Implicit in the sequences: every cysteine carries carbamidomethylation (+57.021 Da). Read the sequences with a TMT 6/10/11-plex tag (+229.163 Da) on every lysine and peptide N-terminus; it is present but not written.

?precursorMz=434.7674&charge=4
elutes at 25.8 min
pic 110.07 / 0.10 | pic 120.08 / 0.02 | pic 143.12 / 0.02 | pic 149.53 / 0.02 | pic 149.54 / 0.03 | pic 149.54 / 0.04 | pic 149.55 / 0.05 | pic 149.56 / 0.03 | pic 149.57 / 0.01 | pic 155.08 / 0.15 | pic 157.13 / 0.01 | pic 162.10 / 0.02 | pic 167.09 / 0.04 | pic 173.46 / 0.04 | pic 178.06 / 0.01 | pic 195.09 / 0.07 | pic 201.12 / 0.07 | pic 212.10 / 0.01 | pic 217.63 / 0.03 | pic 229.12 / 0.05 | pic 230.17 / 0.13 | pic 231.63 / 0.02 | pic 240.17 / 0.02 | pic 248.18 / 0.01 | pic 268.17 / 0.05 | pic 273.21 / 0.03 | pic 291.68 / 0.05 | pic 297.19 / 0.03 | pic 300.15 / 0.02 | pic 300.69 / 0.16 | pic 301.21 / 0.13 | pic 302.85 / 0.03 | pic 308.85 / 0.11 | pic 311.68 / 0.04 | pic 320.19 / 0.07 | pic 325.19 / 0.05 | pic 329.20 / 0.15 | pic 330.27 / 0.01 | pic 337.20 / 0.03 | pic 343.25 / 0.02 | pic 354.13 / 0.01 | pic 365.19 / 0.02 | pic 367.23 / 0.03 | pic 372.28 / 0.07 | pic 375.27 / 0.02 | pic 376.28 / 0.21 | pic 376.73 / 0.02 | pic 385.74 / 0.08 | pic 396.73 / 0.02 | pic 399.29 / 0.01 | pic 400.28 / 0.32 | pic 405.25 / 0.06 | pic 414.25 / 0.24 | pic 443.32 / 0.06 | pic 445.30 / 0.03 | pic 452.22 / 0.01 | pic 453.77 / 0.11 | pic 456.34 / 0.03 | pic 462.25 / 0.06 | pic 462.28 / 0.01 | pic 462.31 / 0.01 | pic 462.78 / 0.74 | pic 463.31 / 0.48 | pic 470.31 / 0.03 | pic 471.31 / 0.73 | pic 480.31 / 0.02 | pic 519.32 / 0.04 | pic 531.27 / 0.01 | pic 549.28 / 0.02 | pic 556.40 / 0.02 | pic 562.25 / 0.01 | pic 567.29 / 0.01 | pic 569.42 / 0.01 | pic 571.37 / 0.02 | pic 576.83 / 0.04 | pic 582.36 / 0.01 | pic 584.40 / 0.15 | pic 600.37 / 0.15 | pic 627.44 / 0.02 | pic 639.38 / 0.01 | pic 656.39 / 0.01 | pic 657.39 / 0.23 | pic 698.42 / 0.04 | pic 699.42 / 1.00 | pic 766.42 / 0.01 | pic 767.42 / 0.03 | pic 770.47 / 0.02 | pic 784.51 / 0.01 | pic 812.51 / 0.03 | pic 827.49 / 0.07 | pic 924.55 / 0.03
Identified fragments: b5 = 699.42 | y7²⁺ = 462.78 | b3 = 471.31 | y2 = 463.31 | b2 = 400.28 | y6²⁺ = 414.25 | y4 = 657.39 | y1 = 376.28 | y3²⁺ = 300.69 | y4²⁺ = 329.20 | b4 = 584.40 | y3 = 600.37 | internal-PG = 155.08 | whole tag = 230.17 | b1 = 301.21 | y7³⁺ = 308.85 | y7-H2O²⁺ = 453.77 | immonium H = 110.07 | y5²⁺ = 385.74 | y4-H2O²⁺ = 320.19 | internal-ID-CO = 201.12 | internal-GH = 195.09 | a2 = 372.28 | y6 = 827.49 | a3 = 443.32 | internal-PGLGH = 462.25 | y6-H2O²⁺ = 405.25 | internal-LPG = 268.17 | y3-H2O²⁺ = 291.68 | internal-ID = 229.12 | internal-PGLG = 325.19 | y9²⁺ = 576.83 | internal-GH-CO = 167.09 | y8²⁺ = 519.32 | y7 = 924.55 | a1 = 273.21 | b6 = 812.51 | y2-H2O = 445.30 | y5 = 770.47 | internal-GLGH = 365.19 | a4 = 556.40 | internal-PGLGHS = 549.28 | internal-AID = 300.15 | y5-H2O²⁺ = 376.73 | y4-H2O = 639.38 | a6 = 784.51 | y3-H2O = 582.36
Peptide candidates:
- AVAIDLPGLGHSK | high, 99%
Mods: only the fixed ones | Elemental formula: C73[13C]8H136N18[15N]2O21 | Calculated monoisotopic mass: 1735.0398 Da | Taxon: Homo sapiens | Precursor neutral mass: 1735.040 Da | Order not shown by the fragments: none

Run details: Source species: Homo sapiens. Recorded for this sample: material: sperm from semen; clinical group: normal. Proteolytic enzyme: trypsin. Spectra from Orbitrap Fusion, fragmentation method HCD.